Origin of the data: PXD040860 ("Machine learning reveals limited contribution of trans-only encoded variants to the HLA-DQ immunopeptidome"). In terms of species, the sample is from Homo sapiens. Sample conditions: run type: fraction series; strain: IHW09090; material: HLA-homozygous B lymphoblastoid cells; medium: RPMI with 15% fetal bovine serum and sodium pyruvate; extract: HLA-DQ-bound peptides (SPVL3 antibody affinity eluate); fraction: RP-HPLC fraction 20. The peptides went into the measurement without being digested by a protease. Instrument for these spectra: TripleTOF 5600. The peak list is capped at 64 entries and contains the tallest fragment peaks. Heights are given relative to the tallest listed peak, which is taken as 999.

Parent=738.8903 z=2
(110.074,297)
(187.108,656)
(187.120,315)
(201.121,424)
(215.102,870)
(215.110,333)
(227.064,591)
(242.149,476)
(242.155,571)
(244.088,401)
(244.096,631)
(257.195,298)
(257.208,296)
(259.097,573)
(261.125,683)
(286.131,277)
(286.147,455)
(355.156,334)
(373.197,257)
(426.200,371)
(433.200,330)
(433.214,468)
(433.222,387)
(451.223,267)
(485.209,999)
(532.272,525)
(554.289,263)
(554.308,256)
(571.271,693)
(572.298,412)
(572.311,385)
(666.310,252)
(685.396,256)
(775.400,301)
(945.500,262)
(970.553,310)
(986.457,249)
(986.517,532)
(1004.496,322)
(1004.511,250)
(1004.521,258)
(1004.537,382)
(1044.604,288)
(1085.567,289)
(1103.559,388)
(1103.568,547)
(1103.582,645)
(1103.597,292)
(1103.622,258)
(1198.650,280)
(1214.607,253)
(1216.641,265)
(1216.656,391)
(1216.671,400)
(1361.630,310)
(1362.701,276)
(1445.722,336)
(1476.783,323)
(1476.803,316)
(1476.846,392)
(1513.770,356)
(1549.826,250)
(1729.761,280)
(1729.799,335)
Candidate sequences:
* DVAFVKDQTVIQN 99%
Mods: none
Intensity explained: 22%
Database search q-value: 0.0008
From protein: Serotransferrin (TF, Q29443)
Organism: Bos taurus
Neutral mass: 1475.766 Da
Assigned peaks:
945.50	y8
215.10	b2
433.21	b4
532.27	b5
775.40	b7
1004.51	b9
1103.57	b10
1216.66	b11
244.10	y2-NH3
1085.57	b10-H2O
1198.65	b11-H2O
187.11	a2